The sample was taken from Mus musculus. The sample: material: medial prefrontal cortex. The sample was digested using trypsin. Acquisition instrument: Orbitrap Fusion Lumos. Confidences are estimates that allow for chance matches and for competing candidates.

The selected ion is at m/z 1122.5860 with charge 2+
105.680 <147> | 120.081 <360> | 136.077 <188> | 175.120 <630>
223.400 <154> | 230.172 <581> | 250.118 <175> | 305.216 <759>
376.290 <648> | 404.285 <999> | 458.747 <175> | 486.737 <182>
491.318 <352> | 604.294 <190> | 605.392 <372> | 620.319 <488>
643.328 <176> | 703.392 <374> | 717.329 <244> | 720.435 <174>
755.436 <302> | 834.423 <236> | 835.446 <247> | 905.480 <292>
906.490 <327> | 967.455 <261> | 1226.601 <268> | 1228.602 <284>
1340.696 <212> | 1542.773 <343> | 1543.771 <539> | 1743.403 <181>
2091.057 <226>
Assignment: [TMTpro]-VSPDMAIFITMNPGYAGR
Est. probability: 90%
Modified residues: a TMTpro tag on the N-terminus; Calculated mass: 2243.1403 Da; Intensity explained: 53%; Organism: Mus musculus; Observed mass: 2243.157 Da; Order not fixed by the main ion series: P3-D4, M5-A6, F8-N12, P13-G17
Fragment matches:
m/z 120.081: imm F
m/z 136.077: imm Y
m/z 175.120: y1
m/z 305.216: cleaved tag
m/z 376.290: a1
m/z 404.285: b1
m/z 491.318: b2
m/z 620.319: y6
m/z 703.392: b4
m/z 717.329: y7-NH3
m/z 905.480: b6
m/z 906.490: b6 13C
m/z 1226.601: y11